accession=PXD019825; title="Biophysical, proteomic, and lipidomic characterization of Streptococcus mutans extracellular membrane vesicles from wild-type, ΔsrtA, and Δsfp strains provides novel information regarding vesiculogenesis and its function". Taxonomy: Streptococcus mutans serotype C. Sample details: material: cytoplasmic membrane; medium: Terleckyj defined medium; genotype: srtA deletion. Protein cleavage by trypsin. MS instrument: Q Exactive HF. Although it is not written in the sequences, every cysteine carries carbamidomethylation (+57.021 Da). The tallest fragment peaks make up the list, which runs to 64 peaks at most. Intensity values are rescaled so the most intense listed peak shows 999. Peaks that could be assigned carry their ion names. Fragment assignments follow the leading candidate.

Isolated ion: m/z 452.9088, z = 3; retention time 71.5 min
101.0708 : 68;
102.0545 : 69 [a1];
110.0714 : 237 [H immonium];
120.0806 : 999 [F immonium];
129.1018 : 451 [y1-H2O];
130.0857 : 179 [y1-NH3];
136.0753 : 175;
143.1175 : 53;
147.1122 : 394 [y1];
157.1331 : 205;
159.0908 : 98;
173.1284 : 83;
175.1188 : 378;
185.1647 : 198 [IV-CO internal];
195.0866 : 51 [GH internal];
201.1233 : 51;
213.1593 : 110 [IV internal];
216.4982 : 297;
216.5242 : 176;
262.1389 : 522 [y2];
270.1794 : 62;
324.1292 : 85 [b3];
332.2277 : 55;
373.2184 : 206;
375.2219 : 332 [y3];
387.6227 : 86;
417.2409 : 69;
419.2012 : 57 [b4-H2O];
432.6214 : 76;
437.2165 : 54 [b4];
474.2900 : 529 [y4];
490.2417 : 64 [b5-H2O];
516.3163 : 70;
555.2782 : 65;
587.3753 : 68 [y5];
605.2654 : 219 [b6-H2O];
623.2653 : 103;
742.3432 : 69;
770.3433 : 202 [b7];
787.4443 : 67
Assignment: EGHLADFIVLDK
Confidence: 99%
Also possible: none
Modifications: none; Elemental formula: C62H97N15O19; Calculated monoisotopic mass: 1355.7085 Da; Explained intensity: 66%; Cleavages seen: 7 of 11; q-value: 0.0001; Species: Streptococcus mutans; Residues whose order the peaks leave open: E1-H3, A5-F7